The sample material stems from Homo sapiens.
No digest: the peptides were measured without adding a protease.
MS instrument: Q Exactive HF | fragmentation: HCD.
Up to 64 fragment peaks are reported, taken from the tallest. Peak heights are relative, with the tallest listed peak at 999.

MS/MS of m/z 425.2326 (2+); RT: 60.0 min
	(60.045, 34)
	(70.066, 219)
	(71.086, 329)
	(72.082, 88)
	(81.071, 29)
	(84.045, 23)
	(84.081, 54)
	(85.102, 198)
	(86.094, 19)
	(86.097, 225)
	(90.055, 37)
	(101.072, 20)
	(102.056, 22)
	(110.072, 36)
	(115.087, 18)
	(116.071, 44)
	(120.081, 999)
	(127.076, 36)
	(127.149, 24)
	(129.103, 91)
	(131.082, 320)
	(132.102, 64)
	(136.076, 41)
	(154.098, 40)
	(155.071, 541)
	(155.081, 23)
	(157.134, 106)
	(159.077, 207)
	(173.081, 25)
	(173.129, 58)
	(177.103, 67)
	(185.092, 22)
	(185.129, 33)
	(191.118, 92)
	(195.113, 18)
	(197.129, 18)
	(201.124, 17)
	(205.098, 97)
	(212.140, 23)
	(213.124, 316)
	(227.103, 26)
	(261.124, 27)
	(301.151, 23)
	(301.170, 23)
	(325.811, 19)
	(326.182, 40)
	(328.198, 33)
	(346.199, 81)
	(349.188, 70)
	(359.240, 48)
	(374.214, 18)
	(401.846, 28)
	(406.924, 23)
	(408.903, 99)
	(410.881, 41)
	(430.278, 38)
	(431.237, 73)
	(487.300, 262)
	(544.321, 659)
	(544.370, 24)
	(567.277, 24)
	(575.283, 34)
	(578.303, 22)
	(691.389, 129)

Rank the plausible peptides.
SAFGGAARL
Reliability: 99%

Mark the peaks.
132.102 (y1); 359.240 (y3); 430.278 (y4); 487.300 (y5); 544.321 (y6); 691.389 (y7); 346.199 (y7(2+)); 159.077 (b2); 60.045 (a1); 131.082 (a2); 177.103 (internal FG-CO); 205.098 (internal FG); 86.097 (imm(L/I)); 120.081 (imm(F))

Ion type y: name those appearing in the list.
y1, y3, y4, y5, y6 and y7.

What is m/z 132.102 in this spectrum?
The peak at m/z 132.102 is y1: the last residue (L), charge 1+.

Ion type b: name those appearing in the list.
b2.